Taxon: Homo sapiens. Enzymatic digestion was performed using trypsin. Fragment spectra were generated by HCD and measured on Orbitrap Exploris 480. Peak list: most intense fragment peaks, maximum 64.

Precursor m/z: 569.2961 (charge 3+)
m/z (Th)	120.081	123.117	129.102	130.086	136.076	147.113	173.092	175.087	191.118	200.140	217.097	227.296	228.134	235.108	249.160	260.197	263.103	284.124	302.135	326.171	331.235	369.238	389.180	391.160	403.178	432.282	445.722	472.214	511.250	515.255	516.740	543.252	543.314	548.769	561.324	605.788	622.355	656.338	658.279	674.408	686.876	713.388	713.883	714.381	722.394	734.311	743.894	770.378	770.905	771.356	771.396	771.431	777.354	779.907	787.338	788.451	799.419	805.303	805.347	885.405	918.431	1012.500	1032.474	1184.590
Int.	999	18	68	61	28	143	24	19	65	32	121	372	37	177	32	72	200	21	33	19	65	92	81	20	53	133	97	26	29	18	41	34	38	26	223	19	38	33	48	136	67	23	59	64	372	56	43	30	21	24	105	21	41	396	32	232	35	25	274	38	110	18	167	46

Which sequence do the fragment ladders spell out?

The 3+ precursor ion, m/z 569.2961, has neutral mass 1704.866 Da.

Here is the y series, read from the C-terminus and starting from water plus a proton (19.018):
y1 147.113: +128.095 = K
y2 260.197: +113.084 = L/I
y3 331.235: +71.038 = A
y4 432.282: +101.047 = T
y5 561.324: +129.042 = E
y6 674.408: +113.084 = L/I
y7 788.451: +114.043 = N
What is left from the last y ion to MH+: 917.42 = unidentified residues

b series, read from the N-terminus, beginning at a proton (1.007):
b2 263.103: +262.096 = a gap (could be D + F, or M + M, in either order)
b(n) 734.311: +471.208 = unidentified residues
b(n) 805.347: +71.036 = A
b(n) 918.431: +113.084 = L/I
b(n) 1032.474: +114.043 = N

The steps fix [262.096][471.208]ALNLETALK, where a mass stands for residues that they leave open. Leu and Ile weigh the same, so both are written L.

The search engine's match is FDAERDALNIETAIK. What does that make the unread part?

262.096 Da is FD, whose residues add up to 262.095.
471.208 Da is AERD, whose residues add up to 471.208.
Peptide mass: 1704.868 Da (calculated).

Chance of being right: 0.99
Peak labels:
120.081,immonium F
779.907,y14^2
722.394,y13^2
805.347,b7
788.451,y7
561.324,y5
263.103,b2
235.108,a2
1032.474,b9
147.113,y1
674.408,y6
432.282,y4
918.431,b8
260.197,y2
129.102,y1-H2O
686.876,y12^2
331.235,y3
714.381,y13-NH3^2 13C
130.086,y1-NH3
713.883,y13-NH3^2
734.311,b6
403.178,b7^2
777.354,a7
516.740,b9^2
622.355,y11^2
543.314,y5-H2O
228.134,internal LN
302.135,internal ETA
787.338,b7-H2O
200.140,internal LN-CO
472.214,internal DAER
173.092,internal TA
713.388,y13-H2O^2
771.431,y7-NH3
770.905,y14-H2O^2
284.124,internal ETA-H2O